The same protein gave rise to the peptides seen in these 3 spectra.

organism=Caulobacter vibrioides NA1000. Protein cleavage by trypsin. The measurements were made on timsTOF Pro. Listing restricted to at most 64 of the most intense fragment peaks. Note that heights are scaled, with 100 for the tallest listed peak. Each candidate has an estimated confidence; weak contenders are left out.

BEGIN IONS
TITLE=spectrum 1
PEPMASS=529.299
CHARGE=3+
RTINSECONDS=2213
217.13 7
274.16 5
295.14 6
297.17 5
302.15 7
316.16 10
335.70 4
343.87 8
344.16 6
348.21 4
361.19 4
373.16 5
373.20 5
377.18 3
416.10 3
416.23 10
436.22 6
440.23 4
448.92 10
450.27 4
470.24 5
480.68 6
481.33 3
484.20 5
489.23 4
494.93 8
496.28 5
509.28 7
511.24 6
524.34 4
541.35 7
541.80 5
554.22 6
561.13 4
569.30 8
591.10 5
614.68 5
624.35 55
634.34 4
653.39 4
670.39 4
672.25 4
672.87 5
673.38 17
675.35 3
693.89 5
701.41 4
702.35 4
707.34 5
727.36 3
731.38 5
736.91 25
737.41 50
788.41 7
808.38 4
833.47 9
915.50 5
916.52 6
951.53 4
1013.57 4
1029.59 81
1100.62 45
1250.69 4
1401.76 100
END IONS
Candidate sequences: {"IAGPFAPVYEPLRR": 0.99}
Annotation:
* 541.35 = y4
* 670.39 = y5 +E
* 335.70 = y5²⁺
* 833.47 = y6 +Y
* 1029.59 = y8 +PV
* 1100.62 = y9 +A
* 624.35 = y10²⁺ +F
* 672.87 = y11²⁺ +P
* 448.92 = y11³⁺
* 1401.76 = y12 +G
* 736.91 = y13²⁺ +A
* 524.34 = y4-NH3
* 653.39 = y5-NH3
* 915.50 = y7-NH3
* 541.80 = y9-H2O²⁺
* 302.15 = internal-GPF
* 316.16 = internal-PFA
* 489.23 = internal-PVYE
* 496.28 = internal-EPLR
* 675.35 = internal-PFAPVY

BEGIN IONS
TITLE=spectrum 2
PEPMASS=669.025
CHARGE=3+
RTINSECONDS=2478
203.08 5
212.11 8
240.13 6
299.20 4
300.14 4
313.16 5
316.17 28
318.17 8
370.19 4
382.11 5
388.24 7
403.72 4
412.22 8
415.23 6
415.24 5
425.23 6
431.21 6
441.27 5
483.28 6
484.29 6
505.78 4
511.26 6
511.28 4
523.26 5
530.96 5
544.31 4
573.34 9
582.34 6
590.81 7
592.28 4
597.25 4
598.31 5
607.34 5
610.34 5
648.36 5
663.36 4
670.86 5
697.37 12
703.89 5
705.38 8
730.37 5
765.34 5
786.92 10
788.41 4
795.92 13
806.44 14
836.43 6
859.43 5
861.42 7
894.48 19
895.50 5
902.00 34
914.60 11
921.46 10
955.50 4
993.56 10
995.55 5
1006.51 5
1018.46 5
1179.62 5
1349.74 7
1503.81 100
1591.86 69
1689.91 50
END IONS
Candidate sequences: {"AMLVSPGGLWVSHPDVALR": 0.99}
Annotation:
* 573.34 = y5
* 894.48 = y8 +SHP
* 993.56 = y9 +V
* 1179.62 = y10 +W
* 1349.74 = y12 +GL
* 703.89 = y13²⁺ +G
* 1503.81 = y14 +P
* 795.92 = y15²⁺ +S
* 1689.91 = y16 +V
* 902.00 = y17²⁺ +L
* 203.08 = b2 +AM
* 316.17 = b3 +L
* 415.24 = b4 +V
* 859.43 = b17²⁺
* 786.92 = y15-H2O²⁺
* 663.36 = p-NH3³⁺

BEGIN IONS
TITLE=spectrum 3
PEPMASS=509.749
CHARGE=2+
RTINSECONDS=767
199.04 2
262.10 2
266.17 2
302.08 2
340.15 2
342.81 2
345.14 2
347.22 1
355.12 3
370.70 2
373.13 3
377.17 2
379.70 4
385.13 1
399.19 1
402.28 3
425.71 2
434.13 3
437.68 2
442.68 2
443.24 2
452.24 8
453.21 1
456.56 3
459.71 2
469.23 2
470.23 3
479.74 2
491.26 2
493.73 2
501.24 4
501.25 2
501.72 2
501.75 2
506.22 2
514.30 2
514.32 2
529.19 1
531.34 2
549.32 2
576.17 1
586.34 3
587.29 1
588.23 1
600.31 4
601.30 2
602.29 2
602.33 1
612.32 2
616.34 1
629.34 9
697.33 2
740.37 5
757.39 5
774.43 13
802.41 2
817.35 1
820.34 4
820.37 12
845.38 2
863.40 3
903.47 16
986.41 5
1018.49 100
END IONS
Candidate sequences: {"DEQDSLRR": 0.95}
Annotation:
* 531.34 = y4
* 266.17 = y4²⁺
* 774.43 = y6 +QD
* 903.47 = y7 +E
* 452.24 = y7²⁺
* 373.13 = b3 +DEQ
* 514.30 = y4-NH3
* 629.34 = y5-NH3
* 757.39 = y6-NH3
* 443.24 = y7-H2O²⁺
* 355.12 = b3-H2O
* 345.14 = a3
* 501.24 = p-NH3²⁺
* 1018.49 = p

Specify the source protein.
Methyl-accepting chemotaxis protein (CCNA_02935, A0A0H3CDH1).

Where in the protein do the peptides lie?
AMLVSPGGLWVSHPDVALR (237-255), DEQDSLRR (403-410), IAGPFAPVYEPLRR (452-465).

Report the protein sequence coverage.
Residues covered: 41; residues in the protein: 737; coverage: 6%.